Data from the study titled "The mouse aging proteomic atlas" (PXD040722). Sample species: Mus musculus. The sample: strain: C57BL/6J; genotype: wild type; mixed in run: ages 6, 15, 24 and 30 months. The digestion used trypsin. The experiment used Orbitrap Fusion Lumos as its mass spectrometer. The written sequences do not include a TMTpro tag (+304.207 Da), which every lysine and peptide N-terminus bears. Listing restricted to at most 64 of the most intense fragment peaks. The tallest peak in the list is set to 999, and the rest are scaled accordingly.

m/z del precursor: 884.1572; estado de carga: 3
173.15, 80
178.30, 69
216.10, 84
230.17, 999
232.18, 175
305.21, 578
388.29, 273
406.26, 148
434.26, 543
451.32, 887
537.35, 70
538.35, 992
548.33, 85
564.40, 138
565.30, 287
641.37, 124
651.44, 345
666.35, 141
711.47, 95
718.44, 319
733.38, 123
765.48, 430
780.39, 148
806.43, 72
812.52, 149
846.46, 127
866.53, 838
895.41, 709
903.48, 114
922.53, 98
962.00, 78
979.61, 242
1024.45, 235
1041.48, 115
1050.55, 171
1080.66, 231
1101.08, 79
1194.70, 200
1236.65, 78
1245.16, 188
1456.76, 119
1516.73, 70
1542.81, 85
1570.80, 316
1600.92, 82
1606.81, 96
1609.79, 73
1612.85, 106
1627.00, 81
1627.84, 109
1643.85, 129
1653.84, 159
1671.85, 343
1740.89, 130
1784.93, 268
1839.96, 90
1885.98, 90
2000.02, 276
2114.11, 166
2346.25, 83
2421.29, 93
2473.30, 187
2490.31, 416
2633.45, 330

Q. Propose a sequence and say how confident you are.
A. EMTNDEKNTITNLSK [0.99]

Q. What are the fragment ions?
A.
- y2, 538.35
- y1, 451.32
- y5, 866.53
- b5, 895.41
- intact tag, 305.21
- b1, 434.26
- y4, 765.48
- y3, 651.44
- b9, 1671.85
- b8, 1570.80
- b2, 565.30
- b12, 2000.02
- b10, 1784.93
- y6, 979.61
- b6, 1024.45
- y7, 1080.66
- y8, 1194.70
- b9-H2O, 1653.84
- a1, 406.26
- b4, 780.39
- b3, 666.35
- a9, 1643.85
- b7, 1456.76
- b11, 1885.98
- a8, 1542.81
- int(TN), 216.10
- y9, 1627.00

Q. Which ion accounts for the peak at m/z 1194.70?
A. m/z 1194.70 corresponds to y8, i.e. the last 8 residues (NTITNLSK), charge 1+.

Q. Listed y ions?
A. y1, y2, y3, y4, y5, y6, y7, y8 and y9.

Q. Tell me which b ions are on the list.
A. b1, b2, b3, b4, b5, b6, b7, b8, b9, b10, b11 and b12.